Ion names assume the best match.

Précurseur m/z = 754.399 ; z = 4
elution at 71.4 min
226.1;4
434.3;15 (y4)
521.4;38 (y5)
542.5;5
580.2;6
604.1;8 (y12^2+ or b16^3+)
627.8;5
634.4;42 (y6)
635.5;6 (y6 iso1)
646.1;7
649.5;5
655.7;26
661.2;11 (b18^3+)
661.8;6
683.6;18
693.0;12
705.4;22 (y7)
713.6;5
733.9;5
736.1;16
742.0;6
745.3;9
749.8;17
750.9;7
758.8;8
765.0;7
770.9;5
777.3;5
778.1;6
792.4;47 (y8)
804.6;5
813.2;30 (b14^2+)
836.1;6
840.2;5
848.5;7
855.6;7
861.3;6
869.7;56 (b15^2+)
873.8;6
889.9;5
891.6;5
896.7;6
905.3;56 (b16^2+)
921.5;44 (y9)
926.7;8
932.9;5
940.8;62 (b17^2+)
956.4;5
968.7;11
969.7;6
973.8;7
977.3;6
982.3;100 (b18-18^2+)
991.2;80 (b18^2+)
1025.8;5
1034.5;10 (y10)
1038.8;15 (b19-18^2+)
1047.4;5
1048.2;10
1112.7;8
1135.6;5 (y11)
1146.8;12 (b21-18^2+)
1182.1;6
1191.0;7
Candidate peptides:
  LAQQEKEEQERIAALAATLESALSSTAR, probability 99%
Modified residues: none
Backbone bonds with an ion: 11 of 27
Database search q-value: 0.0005

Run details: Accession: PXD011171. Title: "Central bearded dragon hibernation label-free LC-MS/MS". Derived from Pogona vitticeps. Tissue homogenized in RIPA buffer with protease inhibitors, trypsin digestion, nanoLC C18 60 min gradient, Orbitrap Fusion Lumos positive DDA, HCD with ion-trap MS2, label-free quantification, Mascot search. Protein digestion was performed with trypsin. Acquired on Orbitrap Fusion Lumos. Expect fragment mass errors of up to 0.5 m/z.